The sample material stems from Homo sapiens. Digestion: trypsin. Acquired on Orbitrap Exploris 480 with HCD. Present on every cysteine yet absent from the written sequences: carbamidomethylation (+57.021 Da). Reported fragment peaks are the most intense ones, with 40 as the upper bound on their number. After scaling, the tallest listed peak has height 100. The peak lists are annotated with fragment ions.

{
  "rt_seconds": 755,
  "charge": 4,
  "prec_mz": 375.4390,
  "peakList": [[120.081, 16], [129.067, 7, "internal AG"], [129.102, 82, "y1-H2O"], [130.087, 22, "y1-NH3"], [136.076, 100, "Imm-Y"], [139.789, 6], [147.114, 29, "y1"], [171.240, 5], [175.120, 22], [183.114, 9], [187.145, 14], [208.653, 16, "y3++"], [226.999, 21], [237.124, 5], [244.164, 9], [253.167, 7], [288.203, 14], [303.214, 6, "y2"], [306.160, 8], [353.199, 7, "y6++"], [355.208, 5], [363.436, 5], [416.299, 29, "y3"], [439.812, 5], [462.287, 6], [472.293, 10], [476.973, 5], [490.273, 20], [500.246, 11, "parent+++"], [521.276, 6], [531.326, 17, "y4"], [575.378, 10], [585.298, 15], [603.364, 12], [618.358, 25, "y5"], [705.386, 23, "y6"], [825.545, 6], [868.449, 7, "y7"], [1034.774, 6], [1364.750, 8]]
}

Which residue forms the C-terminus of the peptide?
K (lysine).

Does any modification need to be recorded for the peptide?
No modifications to list.

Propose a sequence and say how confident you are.
1) MDKAGQYSSDLRK: 99%

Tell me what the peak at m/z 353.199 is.
The identity of the m/z 353.199 peak is y6++: the last 6 residues (SSDLRK), charge 2+.